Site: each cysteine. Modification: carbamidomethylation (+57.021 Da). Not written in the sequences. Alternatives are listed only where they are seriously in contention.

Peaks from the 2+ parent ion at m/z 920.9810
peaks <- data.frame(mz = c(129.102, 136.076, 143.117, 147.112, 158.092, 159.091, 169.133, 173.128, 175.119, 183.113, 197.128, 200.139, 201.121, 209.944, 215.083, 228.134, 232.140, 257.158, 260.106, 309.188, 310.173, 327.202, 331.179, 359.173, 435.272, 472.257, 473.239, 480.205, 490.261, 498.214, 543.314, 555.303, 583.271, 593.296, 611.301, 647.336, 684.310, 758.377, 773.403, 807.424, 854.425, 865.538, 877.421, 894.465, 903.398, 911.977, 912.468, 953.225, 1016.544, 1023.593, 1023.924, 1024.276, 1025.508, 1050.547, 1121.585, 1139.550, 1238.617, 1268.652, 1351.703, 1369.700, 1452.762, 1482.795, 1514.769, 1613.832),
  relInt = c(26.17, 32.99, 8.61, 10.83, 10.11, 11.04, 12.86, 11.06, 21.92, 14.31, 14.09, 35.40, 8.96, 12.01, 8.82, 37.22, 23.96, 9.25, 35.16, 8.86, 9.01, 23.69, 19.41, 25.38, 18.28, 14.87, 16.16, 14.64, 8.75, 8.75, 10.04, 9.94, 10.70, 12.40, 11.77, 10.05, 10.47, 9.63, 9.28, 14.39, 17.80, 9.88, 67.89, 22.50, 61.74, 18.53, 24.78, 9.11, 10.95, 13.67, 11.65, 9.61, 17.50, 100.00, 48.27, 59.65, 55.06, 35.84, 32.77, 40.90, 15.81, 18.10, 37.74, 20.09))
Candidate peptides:
- QVVYLVNMSEKDFIR 99%
Mods: none; Chemical formula: C83H133N21O24S; Precursor error: -4.3 ppm; Share of listed intensity explained: 39%; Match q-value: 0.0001; Taxon: Toxoplasma gondii
Marked peaks: y1 = 175.119; y3 = 435.272; y7 = 894.465; y8 = 1025.508; y9 = 1139.550; y10 = 1238.617; y11 = 1351.703; y12 = 1514.769; y13 = 1613.832; b2 = 228.134; b3 = 327.202; b4 = 490.261; y1-NH3 = 158.092; y10-NH3^2+ = 611.301; b3-H2O = 309.188; b3-NH3 = 310.173; b4-H2O = 472.257; b4-NH3 = 473.239; a2 = 200.139; precursor-H2O^2+ = 911.977; precursor-NH3^2+ = 912.468; imm. Y = 136.076

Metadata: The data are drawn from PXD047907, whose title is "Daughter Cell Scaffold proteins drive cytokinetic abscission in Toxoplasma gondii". Material from Toxoplasma gondii GT1 was analysed. The sample: material: tachyzoites. Digestion protease: trypsin. The instrument in this experiment was Q Exactive.